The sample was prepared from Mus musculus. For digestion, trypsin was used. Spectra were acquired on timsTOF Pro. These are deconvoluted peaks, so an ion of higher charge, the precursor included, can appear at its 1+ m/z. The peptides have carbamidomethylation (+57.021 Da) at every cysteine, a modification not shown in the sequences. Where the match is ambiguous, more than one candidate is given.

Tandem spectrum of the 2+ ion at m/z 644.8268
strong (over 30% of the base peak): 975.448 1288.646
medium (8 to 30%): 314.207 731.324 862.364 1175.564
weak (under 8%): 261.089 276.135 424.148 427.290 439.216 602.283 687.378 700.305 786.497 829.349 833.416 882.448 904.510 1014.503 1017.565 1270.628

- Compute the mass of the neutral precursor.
  Multiplying (m/z − 1.00728) by 2 gives a neutral mass of 1287.639 Da.

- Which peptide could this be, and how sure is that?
  #1 LK[Lactyl]IMEYYEK [fairly confident]

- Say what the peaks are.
  - int(ME), 261.089
- b2, 314.207
- b3, 427.290
- y3, 439.216
- y4, 602.283
- b5, 687.378
- y5, 731.324
- b6-NH3, 833.416
- y6, 862.364
- y7, 975.448
- y8, 1175.564
- parent, 1288.646

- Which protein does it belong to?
  V-type proton ATPase subunit E 1 (Atp6v1e1, P50518), residues 51 to 59.

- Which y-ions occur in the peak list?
  y3, y4, y5, y6, y7 and y8.

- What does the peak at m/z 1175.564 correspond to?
  At m/z 1175.564: y8, corresponding to the last 8 residues (KIMEYYEK), charge 1+.